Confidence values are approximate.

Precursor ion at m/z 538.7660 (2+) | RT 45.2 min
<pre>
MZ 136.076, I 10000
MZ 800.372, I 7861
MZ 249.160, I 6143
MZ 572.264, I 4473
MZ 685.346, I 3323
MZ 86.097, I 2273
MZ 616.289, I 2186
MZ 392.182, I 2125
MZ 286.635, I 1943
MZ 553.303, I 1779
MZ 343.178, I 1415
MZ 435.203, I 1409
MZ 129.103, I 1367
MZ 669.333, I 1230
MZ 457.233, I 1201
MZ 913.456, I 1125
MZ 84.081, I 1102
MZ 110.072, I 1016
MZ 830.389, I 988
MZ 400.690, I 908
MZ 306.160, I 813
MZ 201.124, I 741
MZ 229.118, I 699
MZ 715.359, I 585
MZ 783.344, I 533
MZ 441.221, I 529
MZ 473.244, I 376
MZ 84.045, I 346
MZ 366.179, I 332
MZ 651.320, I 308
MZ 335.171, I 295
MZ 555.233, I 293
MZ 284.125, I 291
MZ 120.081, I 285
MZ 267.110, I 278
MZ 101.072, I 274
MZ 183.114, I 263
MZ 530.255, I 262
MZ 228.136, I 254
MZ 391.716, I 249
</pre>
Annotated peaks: 306.160 (y2), 435.203 (y3), 572.264 (y4), 286.635 (y4^2+), 685.346 (y5), 343.178 (y5^2+), 800.372 (y6), 400.690 (y6^2+), 913.456 (y7), 457.233 (y7^2+), 392.182 (b3), 555.233 (y4-NH3), 783.344 (y6-NH3), 249.160 (a2), 530.255 (precursor-NH3^2+), 201.124 (int LD-CO), 229.118 (int LD), 267.110 (int HE), 366.179 (int DIH), 84.045 (imm. E-H2O), 86.097 (imm. L/I), 110.072 (imm. H), 136.076 (imm. Y)
Rank 1: YLDIHERM (confidence 0.99)
Monoisotopic mass: 1075.5121 Da; Precursor mass error: +5.0 ppm; Explained intensity: 80%; From protein: Mitochondrial import inner membrane translocase subunit Tim10 (TIMM10, P62072); Protein's organism: Homo sapiens; Observed mass: 1075.517 Da

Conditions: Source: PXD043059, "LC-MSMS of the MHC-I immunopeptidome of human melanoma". The analysed material came from Homo sapiens. The sample: extract: MHC class I immunoprecipitated peptides. The peptides were analyzed without enzymatic digestion. Data acquired on orbitrap.